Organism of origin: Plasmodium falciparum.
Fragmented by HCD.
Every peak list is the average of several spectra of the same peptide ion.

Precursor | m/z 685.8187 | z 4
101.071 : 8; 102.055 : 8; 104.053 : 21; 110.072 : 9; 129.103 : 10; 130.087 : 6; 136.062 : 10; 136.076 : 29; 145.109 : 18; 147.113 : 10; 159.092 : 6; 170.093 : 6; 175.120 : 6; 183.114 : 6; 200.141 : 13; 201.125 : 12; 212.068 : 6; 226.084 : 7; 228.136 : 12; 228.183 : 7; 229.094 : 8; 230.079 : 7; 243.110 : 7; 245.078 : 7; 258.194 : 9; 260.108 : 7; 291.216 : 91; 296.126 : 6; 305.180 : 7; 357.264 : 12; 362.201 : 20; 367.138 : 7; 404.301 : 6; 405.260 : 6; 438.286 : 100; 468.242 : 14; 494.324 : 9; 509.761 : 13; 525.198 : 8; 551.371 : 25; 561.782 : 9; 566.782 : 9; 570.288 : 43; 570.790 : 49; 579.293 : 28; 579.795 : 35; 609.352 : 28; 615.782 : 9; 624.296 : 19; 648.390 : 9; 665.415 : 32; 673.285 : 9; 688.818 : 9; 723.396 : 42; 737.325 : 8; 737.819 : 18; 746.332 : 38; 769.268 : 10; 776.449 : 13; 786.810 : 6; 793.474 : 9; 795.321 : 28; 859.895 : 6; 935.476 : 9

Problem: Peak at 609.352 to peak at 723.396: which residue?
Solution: The difference is 114.044, which corresponds to asparagine (N), residue mass 114.043.

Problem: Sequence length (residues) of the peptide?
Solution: It contains 20 residues.

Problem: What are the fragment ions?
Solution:
- 291.216: y1 +K[+144.1021]
- 438.286: y2 +F
- 551.371: y3 +L
- 665.415: y4 +N
- 793.474: y5 +Q
- 258.194: b1 +[+144.1021]-I
- 357.264: b2 +V
- 494.324: b3 +H
- 609.352: b4 +D
- 305.180: b4++
- 723.396: b5 +N
- 362.201: b5++
- 935.476: b7 +PD
- 468.242: b7++
- 673.285: b10++ +T[+79.9663]ND
- 795.321: b12++ +ED
- 648.390: y4-NH3
- 776.449: y5-NH3
- 509.761: b8-H3PO4++
- 566.782: b9-H3PO4++
- 624.296: b10-H3PO4++
- 688.818: b11-H3PO4++
- 746.332: b12-H3PO4++
- 786.810: b12-NH3++
- 859.895: b14-H3PO4++
- 200.141: internal IN-CO
- 228.136: internal IN
- 230.079: internal DN
- 243.110: internal QN
- 245.078: internal DE
- 260.108: internal MQ
- 367.138: internal HDN
- 101.071: immonium Q
- 102.055: immonium E
- 104.053: immonium M
- 110.072: immonium H
- 145.109: whole tag

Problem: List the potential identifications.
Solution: [+144.1021]-IVHDNPDT[+79.9663]NDEDINMQNLFK[+144.1021]
Estimated probability: 0.99

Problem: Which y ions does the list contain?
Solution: y1, y2, y3, y4 and y5.